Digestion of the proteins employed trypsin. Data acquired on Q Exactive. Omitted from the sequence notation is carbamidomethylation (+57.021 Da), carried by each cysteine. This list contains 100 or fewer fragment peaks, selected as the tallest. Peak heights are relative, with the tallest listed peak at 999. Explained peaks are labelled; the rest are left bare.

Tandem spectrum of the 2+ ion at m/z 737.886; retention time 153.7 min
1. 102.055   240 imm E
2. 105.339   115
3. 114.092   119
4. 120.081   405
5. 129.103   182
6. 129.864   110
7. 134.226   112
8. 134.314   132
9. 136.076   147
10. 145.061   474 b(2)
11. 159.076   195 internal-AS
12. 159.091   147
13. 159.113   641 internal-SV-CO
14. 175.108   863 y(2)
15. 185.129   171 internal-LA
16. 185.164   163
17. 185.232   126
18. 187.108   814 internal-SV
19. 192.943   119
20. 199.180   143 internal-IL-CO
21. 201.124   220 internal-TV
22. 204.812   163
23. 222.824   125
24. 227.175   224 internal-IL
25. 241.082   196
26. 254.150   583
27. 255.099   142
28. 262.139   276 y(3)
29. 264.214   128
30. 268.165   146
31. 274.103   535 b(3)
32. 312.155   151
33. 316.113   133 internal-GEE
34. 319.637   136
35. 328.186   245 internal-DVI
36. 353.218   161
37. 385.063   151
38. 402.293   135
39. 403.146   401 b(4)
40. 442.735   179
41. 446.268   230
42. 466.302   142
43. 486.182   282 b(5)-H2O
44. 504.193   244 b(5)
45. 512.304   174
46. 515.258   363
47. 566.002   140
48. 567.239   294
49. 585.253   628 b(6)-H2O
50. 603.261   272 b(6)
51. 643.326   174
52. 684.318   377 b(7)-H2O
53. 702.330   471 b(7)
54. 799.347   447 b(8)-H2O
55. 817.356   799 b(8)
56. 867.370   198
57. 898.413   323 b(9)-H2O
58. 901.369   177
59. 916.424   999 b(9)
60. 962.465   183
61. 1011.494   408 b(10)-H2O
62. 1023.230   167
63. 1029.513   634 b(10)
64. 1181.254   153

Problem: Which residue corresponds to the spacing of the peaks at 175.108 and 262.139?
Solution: The gap equals 87.031 and corresponds to serine (S), which has a residue mass of 87.032.

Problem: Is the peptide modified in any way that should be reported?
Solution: No modifications to list.

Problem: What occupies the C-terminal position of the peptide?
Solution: Residue: glycine (G).

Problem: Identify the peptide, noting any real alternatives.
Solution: SGEETVVDVILASVG, high

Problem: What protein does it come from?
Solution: Coatomer subunit gamma (copg2, A0A8C4I4I6), residues 909 to 923.